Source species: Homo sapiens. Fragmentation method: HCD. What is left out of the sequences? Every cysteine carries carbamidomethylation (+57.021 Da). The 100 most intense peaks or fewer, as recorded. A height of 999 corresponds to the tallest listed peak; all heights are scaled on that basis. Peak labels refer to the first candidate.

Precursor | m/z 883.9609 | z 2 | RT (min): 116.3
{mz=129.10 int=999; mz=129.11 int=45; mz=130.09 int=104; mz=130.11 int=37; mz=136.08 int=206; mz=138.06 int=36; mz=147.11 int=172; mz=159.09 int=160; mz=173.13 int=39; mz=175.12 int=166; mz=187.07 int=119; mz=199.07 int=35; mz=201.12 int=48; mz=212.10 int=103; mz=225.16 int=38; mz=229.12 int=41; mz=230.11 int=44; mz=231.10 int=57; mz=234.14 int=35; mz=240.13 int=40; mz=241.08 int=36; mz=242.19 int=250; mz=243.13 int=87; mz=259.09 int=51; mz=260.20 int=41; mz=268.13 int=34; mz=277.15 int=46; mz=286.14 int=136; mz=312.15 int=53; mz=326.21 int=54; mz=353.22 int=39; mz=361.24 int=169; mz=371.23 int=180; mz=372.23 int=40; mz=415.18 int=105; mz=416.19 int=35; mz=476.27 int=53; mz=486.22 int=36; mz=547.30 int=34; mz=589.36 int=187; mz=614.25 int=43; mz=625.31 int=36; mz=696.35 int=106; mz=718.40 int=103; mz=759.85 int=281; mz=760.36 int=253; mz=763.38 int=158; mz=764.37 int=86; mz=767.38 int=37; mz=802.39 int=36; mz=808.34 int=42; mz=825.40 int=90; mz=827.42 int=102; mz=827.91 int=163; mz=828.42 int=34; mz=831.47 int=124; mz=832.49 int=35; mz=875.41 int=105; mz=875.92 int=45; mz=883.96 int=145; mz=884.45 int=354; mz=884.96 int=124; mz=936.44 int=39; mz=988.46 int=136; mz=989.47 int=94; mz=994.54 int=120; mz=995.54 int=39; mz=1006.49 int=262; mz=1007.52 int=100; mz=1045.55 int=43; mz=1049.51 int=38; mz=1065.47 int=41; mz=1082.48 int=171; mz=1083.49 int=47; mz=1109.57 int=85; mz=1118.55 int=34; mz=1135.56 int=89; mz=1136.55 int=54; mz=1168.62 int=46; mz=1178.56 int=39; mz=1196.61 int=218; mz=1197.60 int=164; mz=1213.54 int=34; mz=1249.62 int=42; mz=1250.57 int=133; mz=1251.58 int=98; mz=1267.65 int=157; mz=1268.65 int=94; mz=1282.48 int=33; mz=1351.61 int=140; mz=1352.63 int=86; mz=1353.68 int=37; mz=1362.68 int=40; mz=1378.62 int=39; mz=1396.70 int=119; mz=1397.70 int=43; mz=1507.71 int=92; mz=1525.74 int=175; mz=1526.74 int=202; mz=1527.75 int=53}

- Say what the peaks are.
  147.11 [y1]; 260.20 [y2]; 361.24 [y3]; 476.27 [y4]; 589.36 [y5]; 718.40 [y6]; 831.47 [y7]; 994.54 [y8]; 1109.57 [y9]; 1196.61 [y10]; 1267.65 [y11]; 1396.70 [y12]; 1525.74 [y13]; 763.38 [y13 2+]; 827.42 [y14 2+]; 242.19 [b2]; 371.23 [b3]; 936.44 [b8]; 1049.51 [b9]; 1178.56 [b10]; 1507.71 [b13]; 129.10 [y1-H2O]; 130.09 [y1-NH3]; 1249.62 [y11-H2O]; 625.31 [y11-H2O 2+]; 225.16 [b2-NH3]; 353.22 [b3-H2O]; 802.39 [b14-NH3 2+]; 136.08 [Imm-Y]; 130.11 [y1-H2O isotope]; 372.23 [b3 isotope]; 827.91 [y14 2+ isotope]; 828.42 [y14 2+ 2nd isotope]; 995.54 [y8 isotope]; 1268.65 [y11 isotope]; 1397.70 [y12 isotope]; 1526.74 [y13 isotope]; 1527.75 [y13 2nd isotope]

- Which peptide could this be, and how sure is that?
  LKEEASDYLELDTIK (99%)

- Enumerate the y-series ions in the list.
  y1, y2, y3, y4, y5, y6, y7, y8, y9, y10, y11, y12, y13 and y14.